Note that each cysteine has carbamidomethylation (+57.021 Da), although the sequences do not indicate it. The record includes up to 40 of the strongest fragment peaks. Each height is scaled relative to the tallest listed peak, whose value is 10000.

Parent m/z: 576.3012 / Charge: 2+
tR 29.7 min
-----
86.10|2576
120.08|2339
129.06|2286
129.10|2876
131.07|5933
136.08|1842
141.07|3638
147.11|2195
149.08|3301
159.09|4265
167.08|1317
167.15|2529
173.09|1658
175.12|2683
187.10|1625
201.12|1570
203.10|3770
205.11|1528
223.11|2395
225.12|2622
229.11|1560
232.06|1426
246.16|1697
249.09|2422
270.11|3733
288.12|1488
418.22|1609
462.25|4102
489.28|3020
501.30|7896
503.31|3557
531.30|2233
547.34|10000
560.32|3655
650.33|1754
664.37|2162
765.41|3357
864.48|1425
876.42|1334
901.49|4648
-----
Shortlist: {"GTEVTYPGTVK": "99%"}
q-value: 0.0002; Source protein: MHD domain-containing protein (LOC112277511, A9T8E7); Order not fixed by the main ion series: G1-E3, P7-V10
Peak annotations:
  129.10 y1-H2O
  136.08 imm Y
  141.07 b2-H2O
  147.11 y1
  270.11 b3-H2O
  288.12 b3
  501.30 y5
  664.37 y6
  765.41 y7
  864.48 y8

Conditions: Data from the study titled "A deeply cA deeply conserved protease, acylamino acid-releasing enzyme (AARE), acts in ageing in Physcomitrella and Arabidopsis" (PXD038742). Sample details: organism: Physcomitrella patens. Proteolysis: trypsin. What were the spectra measured on? Q Exactive.